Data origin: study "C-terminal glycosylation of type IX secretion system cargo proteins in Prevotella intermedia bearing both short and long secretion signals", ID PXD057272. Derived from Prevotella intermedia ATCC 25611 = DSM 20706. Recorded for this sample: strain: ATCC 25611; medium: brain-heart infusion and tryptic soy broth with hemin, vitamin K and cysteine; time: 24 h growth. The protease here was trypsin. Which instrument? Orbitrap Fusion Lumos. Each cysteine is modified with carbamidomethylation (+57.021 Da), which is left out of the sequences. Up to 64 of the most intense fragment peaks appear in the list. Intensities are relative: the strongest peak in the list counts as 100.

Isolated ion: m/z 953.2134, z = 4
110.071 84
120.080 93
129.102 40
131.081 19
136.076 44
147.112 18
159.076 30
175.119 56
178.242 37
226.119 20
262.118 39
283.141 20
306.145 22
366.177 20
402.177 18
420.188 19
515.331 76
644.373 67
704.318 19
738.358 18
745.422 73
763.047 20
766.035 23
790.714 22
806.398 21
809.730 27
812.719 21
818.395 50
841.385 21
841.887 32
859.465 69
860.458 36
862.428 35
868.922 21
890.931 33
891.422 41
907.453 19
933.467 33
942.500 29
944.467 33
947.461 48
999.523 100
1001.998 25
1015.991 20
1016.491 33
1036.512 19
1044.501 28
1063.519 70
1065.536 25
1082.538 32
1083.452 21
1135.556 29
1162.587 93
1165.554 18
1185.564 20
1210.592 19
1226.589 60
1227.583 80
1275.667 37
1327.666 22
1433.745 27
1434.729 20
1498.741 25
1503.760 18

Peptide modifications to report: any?
Yes. Modification entry: oxidation on M26.

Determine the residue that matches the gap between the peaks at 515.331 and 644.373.
The step is 129.042; glutamate (E) has residue mass 129.043 and matches it.

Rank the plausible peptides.
SAFNFHTYDIDRVDVLHGPQGTLYGM(ox)NTEGGLIR
Chance of being right: 0.99

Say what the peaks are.
175.12 (y1), 515.33 (y5), 644.37 (y6), 745.42 (y7), 859.47 (y8), 1063.52 (y10), 1226.59 (y11), 159.08 (b2), 306.15 (b3), 420.19 (b4), 704.32 (b6), 1083.45 (b9), 841.39 (b14++), 947.46 (b16++), 1015.99 (b17++), 1044.50 (b18++), 1185.56 (b21++), 790.71 (b21+++), 942.50 (y9-CH4SO), 999.52 (y10-CH4SO), 1162.59 (y11-CH4SO), 1275.67 (y12-CH4SO), 1433.75 (y14-CH4SO), 402.18 (b4-H2O), 1227.58 (b22-NH3++), 131.08 (a2), 226.12 (internal PQ), 262.12 (internal FN), 283.14 (internal GPQ), 110.07 (imm H), 120.08 (imm F), 136.08 (imm Y), 841.89 (b14++ M+1), 1016.49 (b17++ M+1)

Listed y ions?
y1, y5, y6, y7, y8, y10 and y11.

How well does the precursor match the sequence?
The theoretical m/z is 953.2140, which gives an error of -0.6 ppm.

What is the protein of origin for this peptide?
TonB-dependent receptor (PIOMA14_I_0635, A0A0S3UIA8), residues 125 to 158 (other genes whose proteins hold it: 7).

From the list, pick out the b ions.
b2, b3, b4, b6, b9, b14, b16, b17, b18 and b21.